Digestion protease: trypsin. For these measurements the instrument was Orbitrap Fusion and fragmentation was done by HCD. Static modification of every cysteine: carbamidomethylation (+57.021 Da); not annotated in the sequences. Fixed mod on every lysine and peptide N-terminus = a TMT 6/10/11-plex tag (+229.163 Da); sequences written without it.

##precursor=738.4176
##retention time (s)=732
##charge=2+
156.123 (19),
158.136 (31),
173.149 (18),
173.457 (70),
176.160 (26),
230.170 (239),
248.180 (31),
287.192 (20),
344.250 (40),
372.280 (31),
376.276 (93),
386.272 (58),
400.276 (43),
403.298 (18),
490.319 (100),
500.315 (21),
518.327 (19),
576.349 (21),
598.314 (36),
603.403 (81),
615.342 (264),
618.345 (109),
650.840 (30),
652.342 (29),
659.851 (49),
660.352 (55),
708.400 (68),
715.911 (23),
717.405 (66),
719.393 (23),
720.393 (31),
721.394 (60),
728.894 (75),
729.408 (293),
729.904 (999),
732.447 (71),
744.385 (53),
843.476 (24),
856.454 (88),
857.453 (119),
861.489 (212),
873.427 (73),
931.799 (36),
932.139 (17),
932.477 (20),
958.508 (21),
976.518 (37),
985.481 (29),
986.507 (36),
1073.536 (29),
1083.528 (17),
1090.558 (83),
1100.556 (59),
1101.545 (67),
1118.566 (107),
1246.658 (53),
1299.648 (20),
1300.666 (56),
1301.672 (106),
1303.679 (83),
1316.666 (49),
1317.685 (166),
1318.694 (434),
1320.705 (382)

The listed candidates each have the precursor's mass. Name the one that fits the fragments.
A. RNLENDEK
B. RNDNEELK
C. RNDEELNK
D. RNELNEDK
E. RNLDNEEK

Answer: C
b and y ions matched in the spectrum: 6 for A, 8 for B, 14 for C, 6 for D and 6 for E.

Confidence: near certain
Fragment ions: cleaved tag 230.170, y1 376.276, b1 386.272, y2 490.319, b2 500.315, b3-17 598.314, y3 603.403, b3 615.342, precursor-18^2+ 729.408, precursor-17^2+ 729.904, y4 732.447, b4 744.385, y5-18 843.476, y5 861.489, b5 873.427, y6-18 958.508, y6 976.518, b6 986.507, y7-17 1073.536, b7-17 1083.528, y7 1090.558, b7 1100.556